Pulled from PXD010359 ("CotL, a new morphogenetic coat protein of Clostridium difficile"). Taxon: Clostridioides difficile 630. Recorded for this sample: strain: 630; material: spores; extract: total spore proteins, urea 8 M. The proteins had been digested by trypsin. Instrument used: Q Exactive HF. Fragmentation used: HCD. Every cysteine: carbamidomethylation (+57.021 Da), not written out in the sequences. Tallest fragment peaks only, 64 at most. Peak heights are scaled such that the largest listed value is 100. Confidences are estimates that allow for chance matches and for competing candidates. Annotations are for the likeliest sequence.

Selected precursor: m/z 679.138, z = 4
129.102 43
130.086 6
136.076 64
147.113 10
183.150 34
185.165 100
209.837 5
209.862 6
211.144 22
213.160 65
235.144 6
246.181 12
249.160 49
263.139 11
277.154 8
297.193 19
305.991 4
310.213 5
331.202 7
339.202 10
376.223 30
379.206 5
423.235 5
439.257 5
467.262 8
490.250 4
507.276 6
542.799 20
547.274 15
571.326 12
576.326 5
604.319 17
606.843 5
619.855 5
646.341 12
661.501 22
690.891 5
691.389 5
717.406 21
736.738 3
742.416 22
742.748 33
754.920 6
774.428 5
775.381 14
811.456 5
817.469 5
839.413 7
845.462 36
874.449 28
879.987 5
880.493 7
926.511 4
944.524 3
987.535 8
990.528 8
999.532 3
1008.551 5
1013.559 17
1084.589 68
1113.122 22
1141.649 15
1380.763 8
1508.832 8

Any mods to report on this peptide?
No.

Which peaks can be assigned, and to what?
y1-18: 129.102
y1-17: 130.086
imm. Y: 136.076
y1: 147.113
int. IP-28: 183.150
a2: 185.165
int. IP: 211.144
b2: 213.160
int. VY-28: 235.144
y2: 246.181
int. YI-28: 249.160
int. VY: 263.139
int. YI: 277.154
int. PAK: 297.193
int. PIV: 310.213
int. PLQ: 339.202
b3: 376.223
int. QHI: 379.206
int. PIVE: 439.257
int. PLQQ: 467.262
y4: 490.250
y10^2: 542.799
y5: 547.274
int. PLQQH: 604.319
y11^2: 606.843
y6: 646.341
y13^2: 690.891
y13^2+i: 691.389
y14-18^2: 717.406
y21^3: 742.416
y21^3+i: 742.748
y15^2: 754.920
y7: 775.381
y16^2: 811.456
y8: 874.449
y17^2: 879.987
y17^2+i: 880.493
y9: 987.535
y19-17^2: 999.532
y10: 1084.589
y21^2: 1113.122
y13: 1380.763
y15: 1508.832

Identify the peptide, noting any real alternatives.
IVYIPLQQHIGAPAKPIVEVGDEVK
Chance of being right: 99%

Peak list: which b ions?
b2 and b3.

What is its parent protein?
Ion-translocating oxidoreductase complex subunit C (rnfC, Q18AZ5), residues 32 to 56.

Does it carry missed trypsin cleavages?
Missed cleavages: none.